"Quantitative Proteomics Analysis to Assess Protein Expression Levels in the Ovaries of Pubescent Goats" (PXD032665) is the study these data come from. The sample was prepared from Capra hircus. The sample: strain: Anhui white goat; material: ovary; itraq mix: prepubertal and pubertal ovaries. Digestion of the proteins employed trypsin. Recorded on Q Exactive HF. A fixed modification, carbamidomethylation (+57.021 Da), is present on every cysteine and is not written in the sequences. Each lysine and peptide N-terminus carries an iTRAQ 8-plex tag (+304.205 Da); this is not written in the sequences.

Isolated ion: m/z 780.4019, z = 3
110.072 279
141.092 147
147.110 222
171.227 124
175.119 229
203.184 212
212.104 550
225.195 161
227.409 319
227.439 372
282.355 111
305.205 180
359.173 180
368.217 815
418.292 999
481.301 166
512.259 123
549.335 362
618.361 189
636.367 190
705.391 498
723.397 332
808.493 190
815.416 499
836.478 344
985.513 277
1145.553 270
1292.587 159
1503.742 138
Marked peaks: {"175.119": "y1", "815.416": "y6", "985.513": "y8", "1145.553": "y9", "1503.742": "y12", "418.292": "b1", "549.335": "b2", "636.367": "b3", "723.397": "b4", "836.478": "b5", "618.361": "b3-H2O", "705.391": "b4-H2O", "212.104": "int PN", "359.173": "int PNF", "512.259": "int IFNH", "110.072": "Imm-H"}
Match: LMSSLPNFCGIFNHLER
Confidence in the match: 99%
Elemental formula: C97[13C]7H163N28[15N]O28S2 | Calculated monoisotopic mass: 2338.1869 Da | Error: -1.3 ppm | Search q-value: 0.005 | Observed mass: 2338.184 Da | Order not shown by the fragments: P6-F8, G10-I11, F12-E16